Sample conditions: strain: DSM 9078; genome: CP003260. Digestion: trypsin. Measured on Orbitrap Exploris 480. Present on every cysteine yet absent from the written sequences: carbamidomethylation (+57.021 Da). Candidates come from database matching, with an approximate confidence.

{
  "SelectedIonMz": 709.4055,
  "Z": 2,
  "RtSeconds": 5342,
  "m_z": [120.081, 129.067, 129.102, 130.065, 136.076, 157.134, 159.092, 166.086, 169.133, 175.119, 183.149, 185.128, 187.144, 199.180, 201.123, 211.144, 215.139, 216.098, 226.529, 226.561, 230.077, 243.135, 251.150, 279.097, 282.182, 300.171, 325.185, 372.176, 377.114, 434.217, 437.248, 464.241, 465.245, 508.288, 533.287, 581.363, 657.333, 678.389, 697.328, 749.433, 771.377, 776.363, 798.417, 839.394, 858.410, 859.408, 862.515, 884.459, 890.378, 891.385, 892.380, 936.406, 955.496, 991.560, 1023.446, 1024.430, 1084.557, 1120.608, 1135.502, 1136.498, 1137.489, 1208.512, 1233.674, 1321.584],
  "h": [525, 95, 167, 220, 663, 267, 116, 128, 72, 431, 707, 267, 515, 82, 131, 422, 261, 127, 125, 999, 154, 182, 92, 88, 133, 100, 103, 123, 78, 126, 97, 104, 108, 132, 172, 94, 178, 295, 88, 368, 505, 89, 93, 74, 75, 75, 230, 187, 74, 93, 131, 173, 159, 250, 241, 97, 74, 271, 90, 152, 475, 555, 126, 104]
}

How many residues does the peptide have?
13 residues.

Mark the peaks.
* 175.119 = y1 +R
* 508.288 = y4 +GIY
* 678.389 = y6 +GI
* 749.433 = y7 +A
* 862.515 = y8 +I
* 991.560 = y9 +E
* 1120.608 = y10 +E
* 1233.674 = y11 +I
* 185.128 = b2 +AI
* 157.134 = a2
* 372.176 = int IEE
* 136.076 = immonium Y

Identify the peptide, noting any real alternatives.
AIIEEIAGIGIYR (99%)

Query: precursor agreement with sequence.
Referenced to the computed m/z of 709.4061, the error is -0.9 ppm.

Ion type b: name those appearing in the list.
b2.